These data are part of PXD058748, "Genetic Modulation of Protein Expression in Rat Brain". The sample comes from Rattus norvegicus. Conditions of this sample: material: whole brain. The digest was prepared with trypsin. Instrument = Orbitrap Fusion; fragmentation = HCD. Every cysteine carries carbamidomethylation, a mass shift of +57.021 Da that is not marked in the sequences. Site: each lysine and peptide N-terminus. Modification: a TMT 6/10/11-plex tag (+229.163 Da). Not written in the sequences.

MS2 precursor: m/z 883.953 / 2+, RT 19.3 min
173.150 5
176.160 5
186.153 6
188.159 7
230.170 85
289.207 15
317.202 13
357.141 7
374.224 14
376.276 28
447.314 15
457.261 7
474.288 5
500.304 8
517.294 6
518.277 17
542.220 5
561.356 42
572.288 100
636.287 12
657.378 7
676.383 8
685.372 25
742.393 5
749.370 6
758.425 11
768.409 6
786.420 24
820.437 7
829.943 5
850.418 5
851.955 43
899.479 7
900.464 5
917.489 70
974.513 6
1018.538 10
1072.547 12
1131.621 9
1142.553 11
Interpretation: SGM[+15.9949]DLTPGSDNAK
Probability: 0.99
Mods: oxidation on M3 | Molecular formula: C67[13C]8H125N17[15N]2O27S | Intensity explained: 84% | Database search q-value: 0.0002 | From protein: RCG46046 (Astn1, A6ID38) | Location: 282-294 | Organism: Rattus norvegicus | Precursor neutral mass: 1765.891 Da | Order taken from the database: M3-D4, G8-S9
Ions assigned:
y1: 376.276
y2: 447.314
y3: 561.356
y4: 676.383
y6: 820.437
y7: 917.489
y8: 1018.538
y9: 1131.621
b1: 317.202
b2: 374.224
b4: 636.287
b5: 749.370
b6: 850.418
y7-18: 899.479
y7-17: 900.464
b3-64: 457.261
b4-64: 572.288
b5-64: 685.372
b6-64: 786.420
b10-64: 1142.553
a1: 289.207
precursor-64(2+): 851.955
PGSD internal: 357.141
PGSDNA internal: 542.220
whole tag: 230.170